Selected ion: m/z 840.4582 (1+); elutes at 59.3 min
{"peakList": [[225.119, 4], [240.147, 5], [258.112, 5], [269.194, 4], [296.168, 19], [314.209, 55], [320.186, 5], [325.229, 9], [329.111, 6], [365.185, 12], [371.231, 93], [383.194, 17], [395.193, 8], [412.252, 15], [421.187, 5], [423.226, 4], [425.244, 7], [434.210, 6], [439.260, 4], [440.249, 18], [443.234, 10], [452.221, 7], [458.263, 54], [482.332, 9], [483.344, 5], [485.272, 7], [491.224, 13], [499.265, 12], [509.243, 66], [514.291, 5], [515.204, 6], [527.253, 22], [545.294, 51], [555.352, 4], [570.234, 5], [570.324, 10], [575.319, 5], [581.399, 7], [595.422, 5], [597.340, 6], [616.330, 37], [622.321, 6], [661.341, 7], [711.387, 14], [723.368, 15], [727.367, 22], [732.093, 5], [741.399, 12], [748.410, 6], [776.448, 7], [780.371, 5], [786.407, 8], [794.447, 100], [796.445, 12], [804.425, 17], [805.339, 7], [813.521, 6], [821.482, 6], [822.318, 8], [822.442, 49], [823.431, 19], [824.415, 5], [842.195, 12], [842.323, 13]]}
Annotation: y3 314.209, y4 371.231, y5 458.263, y7 616.330, b4 383.194, b6 527.253, b8 723.368, y5-H2O 440.249, b4-H2O 365.185, b5-H2O 452.221, b6-H2O 509.243, precursor-H2O 822.442, precursor-NH3 823.431
Proposed sequence: [Gln->pyro-Glu]-QLSASGVPV
Confidence: near certain
Modifications: cyclisation to pyroglutamate on the N-terminus
Chemical formula: C37H61N9O13
Precursor error: +14.3 ppm
Matched intensity: 46%
Protein: Methylcytosine dioxygenase TET3 (TET3, O43151)
Order not fixed by the main ion series: Q1-L2, S3-A4, V7-P8

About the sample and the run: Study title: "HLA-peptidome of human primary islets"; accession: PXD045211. The sample material stems from Homo sapiens. Experimental condition: material: pancreatic islets; clinical group: non-diabetic donor; treatment: none (untreated); extract: HLA class I-bound peptides (W6/32 immunoprecipitation). These peptides were analyzed without prior protease digestion. Mass spectrometer used: timsTOF SCP.